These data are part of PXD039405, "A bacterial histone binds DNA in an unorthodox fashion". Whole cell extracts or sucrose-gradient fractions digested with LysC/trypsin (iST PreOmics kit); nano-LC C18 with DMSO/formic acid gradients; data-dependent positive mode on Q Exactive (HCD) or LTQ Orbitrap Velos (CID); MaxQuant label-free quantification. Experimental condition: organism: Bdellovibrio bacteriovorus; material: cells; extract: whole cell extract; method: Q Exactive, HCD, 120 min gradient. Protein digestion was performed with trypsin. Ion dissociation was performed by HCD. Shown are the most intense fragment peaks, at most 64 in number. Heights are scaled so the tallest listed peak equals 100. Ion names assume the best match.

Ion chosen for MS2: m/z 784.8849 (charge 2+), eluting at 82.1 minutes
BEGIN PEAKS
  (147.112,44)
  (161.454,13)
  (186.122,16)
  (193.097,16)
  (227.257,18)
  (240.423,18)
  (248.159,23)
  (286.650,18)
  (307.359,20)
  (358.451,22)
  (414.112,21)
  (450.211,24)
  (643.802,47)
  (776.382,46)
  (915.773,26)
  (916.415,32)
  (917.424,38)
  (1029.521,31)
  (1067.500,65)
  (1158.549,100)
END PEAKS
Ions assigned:
y1 +K 147.11
y2 +T 248.16
b8 916.42
b10 +IE 1158.55
ID: REEEIGAMIEYTK [0.90]
Chemical formula: C67H109N17O24S; Theoretical neutral mass: 1567.7552 Da; Precursor error: +0.0 ppm; Bond coverage: 4 of 12; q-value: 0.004; Observed mass: 1567.755 Da; Stretches of unproven order: R1-M8, I9-E10